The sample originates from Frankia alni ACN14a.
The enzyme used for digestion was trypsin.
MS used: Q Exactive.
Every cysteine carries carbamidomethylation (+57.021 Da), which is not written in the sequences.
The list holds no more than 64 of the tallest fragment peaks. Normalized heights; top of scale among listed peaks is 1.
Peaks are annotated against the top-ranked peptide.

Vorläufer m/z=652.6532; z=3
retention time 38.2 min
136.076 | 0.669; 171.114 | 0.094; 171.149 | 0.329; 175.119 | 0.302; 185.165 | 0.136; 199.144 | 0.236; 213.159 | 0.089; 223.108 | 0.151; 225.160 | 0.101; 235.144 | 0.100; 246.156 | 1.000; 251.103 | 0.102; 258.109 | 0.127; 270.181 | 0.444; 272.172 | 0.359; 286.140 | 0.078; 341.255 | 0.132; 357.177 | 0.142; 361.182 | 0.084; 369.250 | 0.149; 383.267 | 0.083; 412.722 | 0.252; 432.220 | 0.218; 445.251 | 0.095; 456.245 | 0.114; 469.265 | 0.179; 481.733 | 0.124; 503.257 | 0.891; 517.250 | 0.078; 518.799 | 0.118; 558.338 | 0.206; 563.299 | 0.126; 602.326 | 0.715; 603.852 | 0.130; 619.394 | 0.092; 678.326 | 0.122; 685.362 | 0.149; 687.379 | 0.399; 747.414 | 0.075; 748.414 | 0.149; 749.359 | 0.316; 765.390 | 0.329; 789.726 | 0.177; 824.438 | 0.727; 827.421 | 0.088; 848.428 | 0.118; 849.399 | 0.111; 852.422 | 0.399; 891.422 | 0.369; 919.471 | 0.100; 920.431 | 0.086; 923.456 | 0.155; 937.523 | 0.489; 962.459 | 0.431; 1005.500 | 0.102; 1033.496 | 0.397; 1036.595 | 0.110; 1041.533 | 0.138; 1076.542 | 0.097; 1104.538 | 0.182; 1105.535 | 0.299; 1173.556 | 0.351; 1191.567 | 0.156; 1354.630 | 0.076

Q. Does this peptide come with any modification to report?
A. None.

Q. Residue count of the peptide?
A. It contains 18 residues.

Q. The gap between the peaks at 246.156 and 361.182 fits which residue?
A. Measured gap 115.026 versus residue mass 115.027: a match to aspartate (D).

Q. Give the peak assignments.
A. {"immonium Y": 136.076, "int(VA)": 171.114, "y1": 175.119, "a2": 185.165, "b2": 213.159, "int(SY-CO)": 223.108, "y2": 246.156, "int(SY)": 251.103, "int(DAA)": 258.109, "int(VAAD)": 357.177, "y3": 361.182, "y4": 432.220, "b8 2+": 481.733, "y5": 503.257, "b9 2+": 517.250, "y6": 602.326, "y7": 765.390, "y8": 852.422, "b7": 891.422, "y9": 923.456, "b8": 962.459, "a9": 1005.500, "b9": 1033.496, "a10": 1076.542, "b10": 1104.538, "b11-H2O": 1173.556, "b11": 1191.567, "b12": 1354.630}

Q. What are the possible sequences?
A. LVERDYDAAASYVAADAR
Est. probability: 0.99
Probably co-isolated: VVADAVADGLM[Oxidation]AR (2+, m/z 652.34): b2 199.144, b3 270.181, b5 456.245, y5 563.299, y6 678.326, y7 749.359, y8 848.428, y9 919.471, y11 1105.535